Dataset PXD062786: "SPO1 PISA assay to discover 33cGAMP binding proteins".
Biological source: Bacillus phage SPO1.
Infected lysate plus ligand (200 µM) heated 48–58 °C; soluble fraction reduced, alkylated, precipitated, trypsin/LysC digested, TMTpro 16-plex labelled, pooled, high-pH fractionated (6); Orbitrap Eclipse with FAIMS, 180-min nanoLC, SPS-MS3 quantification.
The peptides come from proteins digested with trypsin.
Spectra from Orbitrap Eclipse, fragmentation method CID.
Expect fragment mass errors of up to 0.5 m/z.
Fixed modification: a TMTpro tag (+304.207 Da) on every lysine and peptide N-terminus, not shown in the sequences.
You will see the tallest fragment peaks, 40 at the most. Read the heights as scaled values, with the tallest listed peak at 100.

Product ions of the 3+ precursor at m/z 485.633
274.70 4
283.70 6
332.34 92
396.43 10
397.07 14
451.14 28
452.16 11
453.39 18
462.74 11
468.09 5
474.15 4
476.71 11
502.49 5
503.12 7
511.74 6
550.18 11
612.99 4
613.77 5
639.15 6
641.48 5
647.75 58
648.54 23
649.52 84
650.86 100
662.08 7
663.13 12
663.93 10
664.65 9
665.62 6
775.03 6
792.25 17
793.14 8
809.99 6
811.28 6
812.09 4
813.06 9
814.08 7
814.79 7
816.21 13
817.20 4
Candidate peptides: {"RSDELVK": "85%", "none of these": "15%"}
Calculated mass: 1453.8750 Da
Share of listed intensity explained: 31%
Cleavages seen: 3 of 6
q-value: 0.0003
Observed mass: 1453.877 Da
Residues whose order the peaks leave open: R1-S2, D3-L5
Fragment annotation: y(1) at 451.14, y(2) at 550.18, b(2) 2+ at 274.70, b(5) 2+ at 453.39, b(3) 2+ or y(3) 2+ at 332.34, b(4) 2+ or y(4) 2+ at 396.43, b(3) or y(3) at 663.13, b(4) or y(4) at 792.25, y(1) iso1 at 452.16